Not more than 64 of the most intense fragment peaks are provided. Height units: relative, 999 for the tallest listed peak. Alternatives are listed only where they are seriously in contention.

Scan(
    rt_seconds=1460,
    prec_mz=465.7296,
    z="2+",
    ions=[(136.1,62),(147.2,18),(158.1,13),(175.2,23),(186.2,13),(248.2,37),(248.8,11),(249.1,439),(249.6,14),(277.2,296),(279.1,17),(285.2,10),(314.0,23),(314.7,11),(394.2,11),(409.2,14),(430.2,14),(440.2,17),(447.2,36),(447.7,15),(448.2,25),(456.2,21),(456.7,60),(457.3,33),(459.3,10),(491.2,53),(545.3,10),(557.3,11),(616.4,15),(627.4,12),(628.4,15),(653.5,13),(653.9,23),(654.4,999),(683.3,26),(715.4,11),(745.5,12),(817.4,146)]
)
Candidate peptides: {"IYYNETK": 0.99}
Formula: C43H63N9O14; Monoisotopic mass: 929.4494 Da; Precursor mass error: -5.2 ppm; Intensity explained: 82%; Bonds covered: 5 of 6; Measured neutral mass: 929.445 Da; Residues whose order the peaks leave open: N4-E5
Interpreted peaks:
imm. Y 136.1
y(1)+ 147.2
y(2)+ 248.2
a(2)+ 249.1
b(2)+ 277.2
precursor-H2O++ 456.7
y(4)+ 491.2
y(5)+ 654.4
b(5)+ 683.3
y(6)+ 817.4

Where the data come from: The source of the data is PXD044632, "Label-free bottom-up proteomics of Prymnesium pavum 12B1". This sample is of Prymnesium parvum origin. Sample conditions: strain: 12B1; material: lyophilized cell pellet; extract: tryptic peptides (urea/SDS lysate). Enzyme used for proteolysis: trypsin. Precursors were fragmented using CID; instrument: Orbitrap Fusion. Fragment masses are of low resolution, good to about 0.5 m/z.